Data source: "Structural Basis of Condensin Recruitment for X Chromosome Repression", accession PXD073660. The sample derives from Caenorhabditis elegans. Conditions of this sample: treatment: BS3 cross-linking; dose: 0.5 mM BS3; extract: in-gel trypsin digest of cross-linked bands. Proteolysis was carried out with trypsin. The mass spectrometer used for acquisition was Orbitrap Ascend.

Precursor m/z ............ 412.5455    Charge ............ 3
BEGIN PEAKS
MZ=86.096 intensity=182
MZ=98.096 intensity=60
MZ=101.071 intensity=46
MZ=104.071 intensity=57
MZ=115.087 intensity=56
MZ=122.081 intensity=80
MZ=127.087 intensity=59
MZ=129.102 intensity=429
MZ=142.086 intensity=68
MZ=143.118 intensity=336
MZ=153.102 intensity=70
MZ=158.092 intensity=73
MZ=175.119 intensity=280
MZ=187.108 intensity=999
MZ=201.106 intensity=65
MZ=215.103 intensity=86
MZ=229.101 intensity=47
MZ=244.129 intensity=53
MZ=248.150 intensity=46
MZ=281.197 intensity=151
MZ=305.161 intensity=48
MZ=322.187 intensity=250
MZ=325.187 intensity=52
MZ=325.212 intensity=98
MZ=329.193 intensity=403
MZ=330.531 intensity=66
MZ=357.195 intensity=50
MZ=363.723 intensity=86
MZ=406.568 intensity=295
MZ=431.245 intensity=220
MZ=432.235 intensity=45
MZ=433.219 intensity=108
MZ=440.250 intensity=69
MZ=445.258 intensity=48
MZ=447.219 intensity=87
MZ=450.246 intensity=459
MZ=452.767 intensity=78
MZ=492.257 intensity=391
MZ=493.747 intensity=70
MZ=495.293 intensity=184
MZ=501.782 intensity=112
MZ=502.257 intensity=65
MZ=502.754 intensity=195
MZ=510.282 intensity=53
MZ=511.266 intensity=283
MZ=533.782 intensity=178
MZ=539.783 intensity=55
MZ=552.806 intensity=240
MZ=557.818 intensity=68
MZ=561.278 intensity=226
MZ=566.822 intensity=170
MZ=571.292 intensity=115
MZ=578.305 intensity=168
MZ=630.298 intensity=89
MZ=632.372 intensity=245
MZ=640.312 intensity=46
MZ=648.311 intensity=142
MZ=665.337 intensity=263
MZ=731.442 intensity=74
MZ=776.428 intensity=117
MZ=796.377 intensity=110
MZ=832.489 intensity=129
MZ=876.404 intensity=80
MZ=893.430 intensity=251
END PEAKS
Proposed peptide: DVKPMSQQFR, probability 0.99
Monoisotopic mass: 1234.6128 Da
Error: +1.5 ppm
Cleavages seen: 8 of 9
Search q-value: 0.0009
From protein: Zinc finger protein sdc-3 (sdc-3, P34706)
Location: 2009-2018
Taxon: Caenorhabditis elegans
Observed mass: 1234.615 Da
Fragment assignments:
y(1): 175.119
y(2): 322.187
y(3): 450.246
y(4): 578.305
y(5): 665.337
y(6): 796.377
y(7): 893.430
y(7)++: 447.219
y(8)++: 511.266
b(2): 215.103
b(4): 440.250
b(5): 571.292
y(1)-NH3: 158.092
y(2)-NH3: 305.161
y(3)-H2O: 432.235
y(3)-NH3: 433.219
y(4)-NH3: 561.278
y(5)-NH3: 648.311
y(7)-NH3: 876.404
y(8)-H2O++: 502.257
y(8)-NH3++: 502.754
b(3)-H2O: 325.187
b(6)-H2O: 640.312
a(2): 187.108
int. PM-CO: 201.106
int. PM: 229.101
int. KPM: 357.195
imm Q: 101.071